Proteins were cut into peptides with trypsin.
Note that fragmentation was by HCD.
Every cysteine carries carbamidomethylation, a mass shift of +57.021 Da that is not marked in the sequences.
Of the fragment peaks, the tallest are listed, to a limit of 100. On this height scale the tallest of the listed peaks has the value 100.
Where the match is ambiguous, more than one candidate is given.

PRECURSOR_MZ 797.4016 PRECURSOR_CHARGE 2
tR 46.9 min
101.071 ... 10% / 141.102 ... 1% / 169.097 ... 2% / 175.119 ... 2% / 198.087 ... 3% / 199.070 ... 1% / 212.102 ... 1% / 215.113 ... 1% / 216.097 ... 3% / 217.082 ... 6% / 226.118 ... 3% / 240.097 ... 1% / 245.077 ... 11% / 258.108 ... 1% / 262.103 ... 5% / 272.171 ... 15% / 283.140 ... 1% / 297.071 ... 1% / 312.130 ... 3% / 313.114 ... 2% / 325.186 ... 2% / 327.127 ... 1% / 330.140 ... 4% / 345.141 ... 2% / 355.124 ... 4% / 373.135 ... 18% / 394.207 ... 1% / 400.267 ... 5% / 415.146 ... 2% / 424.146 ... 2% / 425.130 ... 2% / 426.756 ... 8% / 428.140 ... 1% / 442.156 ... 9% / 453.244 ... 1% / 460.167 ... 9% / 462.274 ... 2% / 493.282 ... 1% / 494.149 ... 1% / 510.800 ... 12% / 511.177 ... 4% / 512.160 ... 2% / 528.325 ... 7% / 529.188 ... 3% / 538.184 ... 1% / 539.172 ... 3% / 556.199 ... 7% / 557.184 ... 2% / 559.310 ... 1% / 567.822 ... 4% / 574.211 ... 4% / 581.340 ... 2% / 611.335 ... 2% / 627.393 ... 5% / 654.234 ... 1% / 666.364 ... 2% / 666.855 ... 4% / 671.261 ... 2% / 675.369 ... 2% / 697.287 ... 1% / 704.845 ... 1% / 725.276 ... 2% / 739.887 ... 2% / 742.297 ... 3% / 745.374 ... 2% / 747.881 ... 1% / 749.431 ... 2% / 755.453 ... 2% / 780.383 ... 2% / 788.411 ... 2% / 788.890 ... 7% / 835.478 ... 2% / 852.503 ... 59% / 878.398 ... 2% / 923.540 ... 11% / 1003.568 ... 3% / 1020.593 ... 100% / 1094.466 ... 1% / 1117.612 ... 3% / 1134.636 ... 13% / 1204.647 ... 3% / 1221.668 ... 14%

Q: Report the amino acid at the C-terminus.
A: Arginine (R).

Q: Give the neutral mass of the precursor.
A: By the relation M = (m/z − 1.00728) × 2, M is 1592.789 Da.

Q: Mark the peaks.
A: 175.119: y1+ +R; 272.171: y2+ +P; 400.267: y3+ +K; 528.325: y4+ +Q; 627.393: y5+ +V; 755.453: y6+ +Q; 852.503: y7+ +P; 426.756: y7++; 923.540: y8+ +A; 462.274: y8++; 1020.593: y9+ +P; 510.800: y9++; 1134.636: y10+ +N; 567.822: y10++; 1221.668: y11+ +S; 611.335: y11++; 675.369: y12++ +Q; 739.887: y13++ +E; 245.077: b2+ +DE; 373.135: b3+ +Q; 460.167: b4+ +S; 574.211: b5+ +N; 671.261: b6+ +P; 742.297: b7+ +A; 835.478: y7-NH3+; 1003.568: y9-NH3+; 1117.612: y10-NH3+; 559.310: y10-NH3++; 1204.647: y11-NH3+; 666.364: y12-H2O++; 666.855: y12-NH3++; 355.124: b3-H2O+; 442.156: b4-H2O+; 556.199: b5-H2O+; 557.184: b5-NH3+; 654.234: b6-NH3+; 725.276: b7-NH3+; 217.082: a2+; 345.141: a3+; 788.890: p-NH3++; 141.102: internal PA-CO; 169.097: internal PA; 198.087: internal QS-H2O; 212.102: internal NP; 216.097: internal QS; 226.118: internal PQ; 240.097: internal EQ-H2O; 258.108: internal EQ; 283.140: internal NPA; 312.130: internal QSN-H2O; 325.186: internal PQV; 330.140: internal QSN; 394.207: internal PAPQ; 453.244: internal PQVQ; 581.340: internal PQVQK; 101.071: Imm-Q

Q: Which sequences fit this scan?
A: DEQSNPAPQVQKPR (0.99)

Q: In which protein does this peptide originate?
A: Phosphatidylinositol 4,5-bisphosphate 3-kinase catalytic subunit delta isoform (PIK3CD, O00329), residues 287 to 300.

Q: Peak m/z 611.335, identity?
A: The ion at m/z 611.335 is y11++, corresponding to the last 11 residues (SNPAPQVQKPR), charge 2+.

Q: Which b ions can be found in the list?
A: b2, b3, b4, b5, b6 and b7.

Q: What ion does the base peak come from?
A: The m/z 1020.593 peak is y9+, meaning the last 9 residues (PAPQVQKPR), charge 1+.